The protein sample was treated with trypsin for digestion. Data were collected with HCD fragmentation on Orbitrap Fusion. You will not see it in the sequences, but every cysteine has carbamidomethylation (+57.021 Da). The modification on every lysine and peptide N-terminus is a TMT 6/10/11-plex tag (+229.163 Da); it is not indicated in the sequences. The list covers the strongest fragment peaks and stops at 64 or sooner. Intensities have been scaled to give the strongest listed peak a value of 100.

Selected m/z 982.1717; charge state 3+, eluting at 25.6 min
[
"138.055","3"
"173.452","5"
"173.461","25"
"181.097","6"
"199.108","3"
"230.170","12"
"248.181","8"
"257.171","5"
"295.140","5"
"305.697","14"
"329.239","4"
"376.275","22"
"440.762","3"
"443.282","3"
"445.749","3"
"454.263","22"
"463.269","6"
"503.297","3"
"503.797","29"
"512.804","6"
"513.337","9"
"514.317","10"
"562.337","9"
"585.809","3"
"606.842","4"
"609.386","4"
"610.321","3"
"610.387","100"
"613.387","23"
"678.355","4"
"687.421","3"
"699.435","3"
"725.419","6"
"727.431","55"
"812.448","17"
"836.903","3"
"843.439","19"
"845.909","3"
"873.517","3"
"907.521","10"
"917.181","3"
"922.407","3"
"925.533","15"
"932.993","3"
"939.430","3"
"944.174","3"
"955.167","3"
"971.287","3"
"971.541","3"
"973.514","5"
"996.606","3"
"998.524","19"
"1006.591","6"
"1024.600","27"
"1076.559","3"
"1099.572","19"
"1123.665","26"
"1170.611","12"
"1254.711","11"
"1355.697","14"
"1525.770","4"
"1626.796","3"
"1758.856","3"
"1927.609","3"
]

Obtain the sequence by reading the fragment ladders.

With m/z 982.1717 and charge 3+, the precursor has a neutral mass of 2943.493 Da.

We read the y series from the C-terminus, starting from water plus a proton (19.018):
y1 376.275: +357.257 = K(+229.16)
y2 513.337: +137.062 = H
y3 610.387: +97.050 = P
y4 725.419: +115.032 = D
y5 812.448: +87.029 = S
y6 998.524: +186.076 = W
y7 1099.572: +101.048 = T
y8 1170.611: +71.039 = A
y10 1355.697: +185.086 = tentatively A + N, or G + Q, order unknown
Final y -> MH+: 1588.80 = unidentified residues

From the N-terminus, the b series, with one proton (1.007) as its origin:
b1 329.239: +328.232 = V with the terminal +229.16
b2 443.282: +114.043 = N
b3 514.317: +71.035 = A
b4 613.387: +99.070 = V
b5 727.431: +114.044 = N
b7 925.533: +198.102 = tentatively P + T, order unknown
b8 1024.600: +99.067 = V
b9 1123.665: +99.065 = V
b10 1254.711: +131.046 = M

The complement of y 1355.697 lies 335.10 from b 1254.711: unidentified residues

That gives VNAVN<gap 198.102>VVM<gap 335.10><gap 185.086>ATWSDPHK; these steps do not settle the rest.

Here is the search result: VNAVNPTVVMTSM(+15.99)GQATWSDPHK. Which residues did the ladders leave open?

PT accounts for the 198.102 gap (calc. 198.100).
TSM(+15.99) accounts for the 335.10 gap (calc. 335.115).
GQ accounts for the 185.086 gap (calc. 185.080).
The peptide's calculated mass is 2943.499 Da.

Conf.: confident
Labelled peaks: 610.387 y3; 727.431 b5; 1024.600 b8; 1123.665 b9; 613.387 b4; 376.275 y1; 1099.572 y7; 998.524 y6; 812.448 y5; 925.533 b7; 305.697 y3^2+; 1355.697 y10; 1170.611 y8; 230.170 whole tag; 1254.711 b10; 514.317 b3; 907.521 b7-H2O; 513.337 y2; 1006.591 b8-H2O; 181.097 PT-H2O internal; 725.419 y4; 257.171 y2^2+; 678.355 y10^2+; 1525.770 y12-CH4SO; 329.239 b1; 996.606 a8; 443.282 b2; 699.435 a5; 836.903 y13-H2O^2+; 585.809 y8^2+; 845.909 y13^2+; 199.108 PT internal